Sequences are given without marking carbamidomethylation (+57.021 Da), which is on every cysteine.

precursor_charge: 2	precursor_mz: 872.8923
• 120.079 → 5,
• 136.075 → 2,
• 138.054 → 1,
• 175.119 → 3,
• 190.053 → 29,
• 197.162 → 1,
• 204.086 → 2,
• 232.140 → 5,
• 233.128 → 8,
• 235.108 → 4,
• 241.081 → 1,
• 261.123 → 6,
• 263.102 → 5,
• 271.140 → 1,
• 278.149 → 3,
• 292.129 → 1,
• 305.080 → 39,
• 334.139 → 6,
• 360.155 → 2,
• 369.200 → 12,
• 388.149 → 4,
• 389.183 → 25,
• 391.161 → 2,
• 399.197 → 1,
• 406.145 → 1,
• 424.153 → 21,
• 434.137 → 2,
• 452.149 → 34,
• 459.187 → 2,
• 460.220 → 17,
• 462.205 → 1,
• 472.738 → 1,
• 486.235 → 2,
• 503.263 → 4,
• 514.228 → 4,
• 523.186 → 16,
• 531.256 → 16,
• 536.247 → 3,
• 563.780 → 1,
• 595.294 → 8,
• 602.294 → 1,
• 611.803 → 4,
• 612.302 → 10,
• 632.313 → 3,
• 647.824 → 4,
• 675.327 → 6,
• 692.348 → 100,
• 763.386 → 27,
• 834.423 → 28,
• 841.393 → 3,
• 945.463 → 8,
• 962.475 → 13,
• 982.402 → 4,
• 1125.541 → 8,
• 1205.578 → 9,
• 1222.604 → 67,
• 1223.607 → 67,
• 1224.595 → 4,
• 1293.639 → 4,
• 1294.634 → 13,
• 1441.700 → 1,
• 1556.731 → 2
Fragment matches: [(692.35, "y6"), (1223.61, "y11 M+1"), (1222.60, "y11"), (305.08, "b2"), (452.15, "b3"), (190.05, "b1"), (834.42, "y8"), (763.39, "y7"), (389.18, "int PYQ"), (424.15, "a3"), (460.22, "int APYQ"), (531.26, "int PYQAA"), (523.19, "b4"), (962.48, "y9"), (369.20, "y3"), (1205.58, "y11-NH3"), (233.13, "int PY-CO"), (945.46, "y9-NH3"), (595.29, "y5"), (1125.54, "y10"), (334.14, "int DFA"), (261.12, "int PY"), (675.33, "y6-NH3"), (120.08, "imm(F)"), (263.10, "int DF"), (232.14, "y2"), (982.40, "b8"), (611.80, "y11^2+"), (388.15, "b3-CH4SO"), (235.11, "int DF-CO"), (1293.64, "y12"), (175.12, "y1"), (459.19, "b4-CH4SO"), (136.08, "imm(Y)"), (434.14, "b3-H2O"), (241.08, "b2-CH4SO"), (472.74, "y9-H2O^2+"), (292.13, "int YQ"), (271.14, "int QAA")]
Peptide candidates:
1) [Acetyl]-M[Oxidation]DFAPYQAAPPEHGR [high]
Modified residues: acetylation on the N-terminus and oxidation on M1; Elemental formula: C77H109N21O24S; Calculated monoisotopic mass: 1743.7675 Da; Bond coverage: 13 of 14; From protein: Uncharacterized protein (SMACR_07334, A0A8S8ZFT1); Order taken from the database: P11-E12

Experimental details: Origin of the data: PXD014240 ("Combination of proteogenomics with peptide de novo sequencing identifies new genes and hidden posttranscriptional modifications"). The sample was sourced from Sordaria macrospora. Sample conditions: strain: R19027 (wild type); genotype: wild type; genome: PRJNA391581; material: mycelium; time: 7 days; medium: BMM liquid medium; method: trypsin digestion, pH 8. Protease: trypsin.